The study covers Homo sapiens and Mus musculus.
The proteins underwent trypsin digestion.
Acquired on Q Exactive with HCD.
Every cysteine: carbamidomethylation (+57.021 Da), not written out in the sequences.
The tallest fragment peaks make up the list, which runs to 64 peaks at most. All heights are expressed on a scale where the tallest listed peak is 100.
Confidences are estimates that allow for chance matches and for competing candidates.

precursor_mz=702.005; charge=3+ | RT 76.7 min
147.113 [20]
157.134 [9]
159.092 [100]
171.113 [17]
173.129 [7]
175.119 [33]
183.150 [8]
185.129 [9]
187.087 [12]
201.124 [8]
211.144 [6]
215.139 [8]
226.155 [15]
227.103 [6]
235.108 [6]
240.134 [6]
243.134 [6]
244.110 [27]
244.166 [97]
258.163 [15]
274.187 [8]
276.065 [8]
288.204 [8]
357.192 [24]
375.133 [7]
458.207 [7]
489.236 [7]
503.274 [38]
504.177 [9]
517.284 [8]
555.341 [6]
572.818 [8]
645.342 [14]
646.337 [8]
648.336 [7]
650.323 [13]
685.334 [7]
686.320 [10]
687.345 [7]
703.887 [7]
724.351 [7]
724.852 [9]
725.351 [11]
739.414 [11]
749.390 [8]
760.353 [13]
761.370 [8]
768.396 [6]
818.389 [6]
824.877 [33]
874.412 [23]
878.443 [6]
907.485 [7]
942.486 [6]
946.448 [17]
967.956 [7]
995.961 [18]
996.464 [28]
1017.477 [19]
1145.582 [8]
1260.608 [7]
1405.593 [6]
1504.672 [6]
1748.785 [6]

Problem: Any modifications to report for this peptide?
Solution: No, nothing to report.

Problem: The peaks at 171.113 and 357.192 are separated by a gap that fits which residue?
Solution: The spacing comes out at 186.079. That corresponds to tryptophan (W), residue mass 186.079.

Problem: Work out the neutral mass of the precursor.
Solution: The expression (m/z − 1.00728) × 3 evaluates to 2102.993 Da.

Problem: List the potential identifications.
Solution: IGWVCDLDKAWDQCIPK (high)

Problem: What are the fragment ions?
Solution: 147.113 y1 | 159.092 immonium W | 171.113 b2 | 183.150 int IP-28 | 211.144 int IP | 226.155 y2-18 | 244.110 int GW | 244.166 y2 | 276.065 int CD | 357.192 b3 | 375.133 int VCD | 504.177 int CDLD | 517.284 y4 | 645.342 y5 | 687.345 y11^2 | 824.877 y13^2 | 874.412 y14^2 | 946.448 y7 | 995.961 y16^2 | 996.464 y16^2 iso1 | 1017.477 y8 | 1145.582 y9 | 1260.608 y10

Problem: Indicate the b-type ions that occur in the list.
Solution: b2 and b3.